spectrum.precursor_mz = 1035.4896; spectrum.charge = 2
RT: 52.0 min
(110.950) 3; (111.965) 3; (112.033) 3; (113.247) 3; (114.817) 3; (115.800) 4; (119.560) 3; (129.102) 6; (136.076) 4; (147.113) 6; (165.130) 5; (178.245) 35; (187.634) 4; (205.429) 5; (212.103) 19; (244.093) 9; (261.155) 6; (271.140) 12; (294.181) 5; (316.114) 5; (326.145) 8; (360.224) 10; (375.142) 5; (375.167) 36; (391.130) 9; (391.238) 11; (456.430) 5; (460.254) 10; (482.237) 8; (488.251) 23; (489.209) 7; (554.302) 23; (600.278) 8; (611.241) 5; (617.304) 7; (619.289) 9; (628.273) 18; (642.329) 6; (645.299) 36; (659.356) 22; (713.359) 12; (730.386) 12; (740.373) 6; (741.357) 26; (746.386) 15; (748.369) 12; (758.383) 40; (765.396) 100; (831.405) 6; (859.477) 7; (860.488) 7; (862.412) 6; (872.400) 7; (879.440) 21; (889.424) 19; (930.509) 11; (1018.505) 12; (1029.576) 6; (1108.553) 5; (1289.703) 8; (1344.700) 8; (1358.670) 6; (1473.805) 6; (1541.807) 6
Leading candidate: NEM[Oxidation]TSFWEVALSPMAVNK (0.90)
Formula: C91H140N22O29S2
Theoretical neutral mass: 2068.9598 Da
Matched intensity: 16%
Neutral mass: 2068.965 Da
Fragment ions:
129.102	y1-H2O
147.113	y1
244.093	b2
261.155	y2
360.224	y3
391.130	b3
642.329	y6-NH3
659.356	y6
746.386	y7
859.477	y8
860.488	y8 13C
930.509	y9
1029.576	y10
1344.700	y12

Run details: Source species: Prevotella intermedia ATCC 25611 = DSM 20706. The sample: strain: ATCC 25611. The digesting enzyme was trypsin. Source instrument: Orbitrap Fusion Lumos.